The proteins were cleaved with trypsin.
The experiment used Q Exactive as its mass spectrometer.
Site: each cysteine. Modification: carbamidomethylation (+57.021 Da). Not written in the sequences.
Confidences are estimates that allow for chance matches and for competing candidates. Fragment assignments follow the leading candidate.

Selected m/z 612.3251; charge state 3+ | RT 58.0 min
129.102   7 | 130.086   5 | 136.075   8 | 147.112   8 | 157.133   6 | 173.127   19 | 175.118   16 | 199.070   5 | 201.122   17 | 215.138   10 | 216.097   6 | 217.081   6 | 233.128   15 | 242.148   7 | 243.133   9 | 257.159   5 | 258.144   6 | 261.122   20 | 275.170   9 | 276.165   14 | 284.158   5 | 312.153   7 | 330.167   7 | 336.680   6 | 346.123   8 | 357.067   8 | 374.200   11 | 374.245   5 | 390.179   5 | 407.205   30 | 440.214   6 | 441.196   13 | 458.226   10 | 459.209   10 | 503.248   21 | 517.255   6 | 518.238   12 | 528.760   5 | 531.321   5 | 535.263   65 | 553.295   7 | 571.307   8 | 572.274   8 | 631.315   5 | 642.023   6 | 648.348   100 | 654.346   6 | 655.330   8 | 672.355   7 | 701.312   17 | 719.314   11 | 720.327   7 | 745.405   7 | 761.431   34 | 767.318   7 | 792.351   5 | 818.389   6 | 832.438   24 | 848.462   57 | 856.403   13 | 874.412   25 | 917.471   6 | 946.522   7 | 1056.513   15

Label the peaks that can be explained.
173.127 is internal-SL-CO, 175.118 is y(1), 199.070 is b(2)-NH3, 201.122 is internal-SL, 215.138 is internal-LT, 216.097 is b(2), 242.148 is internal-LQ, 243.133 is internal-LE, 276.165 is y(2), 312.153 is b(3)-NH3, 330.167 is internal-SLE, 390.179 is y(3)-NH3, 407.205 is y(3), 440.214 is b(4)-H2O, 441.196 is b(4)-NH3, 458.226 is b(4), 517.255 is y(4)-H2O, 518.238 is y(4)-NH3, 535.263 is y(4), 553.295 is b(5)-H2O, 571.307 is b(5), 631.315 is y(5)-NH3, 648.348 is y(5), 654.346 is b(6)-H2O, 655.330 is b(6)-NH3, 672.355 is b(6), 761.431 is y(6), 848.462 is y(7), 856.403 is b(8)-H2O, 874.412 is b(8), 1056.513 is b(10)-H2O

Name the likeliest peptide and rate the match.
QSLELTSDLSILQMTR
Match probability: 99%